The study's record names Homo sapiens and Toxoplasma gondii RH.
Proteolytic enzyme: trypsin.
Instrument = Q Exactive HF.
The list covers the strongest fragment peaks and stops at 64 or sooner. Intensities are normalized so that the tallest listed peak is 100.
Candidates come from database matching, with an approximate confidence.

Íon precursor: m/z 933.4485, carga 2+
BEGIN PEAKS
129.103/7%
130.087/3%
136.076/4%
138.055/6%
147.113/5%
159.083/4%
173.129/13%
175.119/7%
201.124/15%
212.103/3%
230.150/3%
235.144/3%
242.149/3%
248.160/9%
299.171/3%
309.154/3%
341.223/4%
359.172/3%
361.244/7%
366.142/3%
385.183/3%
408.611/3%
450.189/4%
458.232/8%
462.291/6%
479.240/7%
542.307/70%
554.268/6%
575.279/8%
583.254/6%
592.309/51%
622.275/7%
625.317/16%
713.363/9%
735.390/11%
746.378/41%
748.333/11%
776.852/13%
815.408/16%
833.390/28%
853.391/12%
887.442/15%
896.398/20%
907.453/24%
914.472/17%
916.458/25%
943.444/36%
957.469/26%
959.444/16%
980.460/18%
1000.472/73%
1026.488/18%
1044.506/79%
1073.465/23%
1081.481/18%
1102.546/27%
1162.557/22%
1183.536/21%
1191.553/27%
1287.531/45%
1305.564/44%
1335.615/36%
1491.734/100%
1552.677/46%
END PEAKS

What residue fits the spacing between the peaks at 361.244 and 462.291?
The distance between the peaks is 101.047, which fits the residue mass of threonine (T), 101.048.

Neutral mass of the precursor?
It is 1864.882 Da, since (m/z − 1.00728) × 2 gives that value.

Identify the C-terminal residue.
Lysine (K)

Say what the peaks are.
y1-H2O 129.103, y1-NH3 130.087, y1 147.113, a2 173.129, b2 201.124, y2-H2O 230.150, y2 248.160, y3 361.244, y4 462.291, y13++ 748.333, y14++ 776.852, y15++ 833.390, y8 907.453, b9 959.444, y9-H2O 1026.488, y9 1044.506, y12 1335.615, y14 1552.677

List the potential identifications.
TVIGC[Carbamidomethyl]SGFHGDC[Carbamidomethyl]LTLTK 99%